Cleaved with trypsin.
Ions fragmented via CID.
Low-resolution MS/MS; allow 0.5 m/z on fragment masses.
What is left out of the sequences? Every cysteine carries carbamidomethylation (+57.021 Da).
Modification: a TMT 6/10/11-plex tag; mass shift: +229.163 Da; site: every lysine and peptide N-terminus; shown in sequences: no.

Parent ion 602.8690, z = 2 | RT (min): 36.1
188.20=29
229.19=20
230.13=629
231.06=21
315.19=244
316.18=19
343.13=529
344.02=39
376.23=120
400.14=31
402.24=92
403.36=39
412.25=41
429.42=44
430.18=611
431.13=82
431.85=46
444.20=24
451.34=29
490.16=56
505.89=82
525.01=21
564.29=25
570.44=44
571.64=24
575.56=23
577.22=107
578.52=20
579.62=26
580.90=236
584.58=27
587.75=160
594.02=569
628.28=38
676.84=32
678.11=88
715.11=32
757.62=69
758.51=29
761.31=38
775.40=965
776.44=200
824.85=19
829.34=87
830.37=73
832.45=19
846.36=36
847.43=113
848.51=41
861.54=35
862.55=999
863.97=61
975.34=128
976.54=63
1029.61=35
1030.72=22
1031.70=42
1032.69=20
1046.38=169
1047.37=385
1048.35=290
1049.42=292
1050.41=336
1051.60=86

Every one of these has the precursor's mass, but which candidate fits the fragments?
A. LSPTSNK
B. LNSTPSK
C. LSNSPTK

A; LSPTSNK.

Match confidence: firm
Fragment ions: 315.19: a1, 343.13: b1, 376.23: y1, 402.24: a2, 412.25: b2-H2O, 430.18: b2, 431.13: b2 M+1, 490.16: y2, 577.22: y3, 594.02: prec-H2O^2, 628.28: b4, 775.40: y5, 776.44: y5 M+1, 829.34: b6, 862.55: y6